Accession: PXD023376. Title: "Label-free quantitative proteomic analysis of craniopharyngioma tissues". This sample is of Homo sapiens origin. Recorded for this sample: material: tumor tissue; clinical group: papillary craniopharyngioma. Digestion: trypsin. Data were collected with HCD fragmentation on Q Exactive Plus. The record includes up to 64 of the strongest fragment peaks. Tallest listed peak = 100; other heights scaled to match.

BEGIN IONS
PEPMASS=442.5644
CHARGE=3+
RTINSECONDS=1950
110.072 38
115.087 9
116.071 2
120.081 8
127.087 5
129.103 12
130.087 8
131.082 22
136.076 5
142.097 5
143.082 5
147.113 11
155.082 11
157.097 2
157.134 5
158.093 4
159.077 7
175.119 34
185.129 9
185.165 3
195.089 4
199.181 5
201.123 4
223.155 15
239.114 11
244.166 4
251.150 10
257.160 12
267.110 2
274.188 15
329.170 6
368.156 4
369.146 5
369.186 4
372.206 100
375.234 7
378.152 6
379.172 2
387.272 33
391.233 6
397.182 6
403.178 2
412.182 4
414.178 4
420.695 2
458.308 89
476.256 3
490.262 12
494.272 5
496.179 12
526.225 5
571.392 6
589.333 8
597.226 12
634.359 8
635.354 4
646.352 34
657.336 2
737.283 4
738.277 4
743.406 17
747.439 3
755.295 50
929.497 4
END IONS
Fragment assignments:
175.119 y1 +R
274.188 y2 +V
387.272 y3 +L
458.308 y4 +A
571.392 y5 +I
929.497 y8 +END
159.077 b2 +SA
397.182 b4 +TH
526.225 b5 +E
755.295 b7 +ND
378.152 b7++
158.093 y1-NH3
257.160 y2-NH3
379.172 b4-H2O
737.283 b7-H2O
369.146 b7-H2O++
131.082 a2
369.186 a4
157.134 int IA-CO
185.129 int IA
239.114 int TH
267.110 int HE
368.156 int THE
496.179 int HEND
110.072 imm(H)
Proposed peptides:
1. SATHENDIALVR (prob. 99%)
Share of listed intensity explained: 51%
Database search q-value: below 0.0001
Protein's organism: Homo sapiens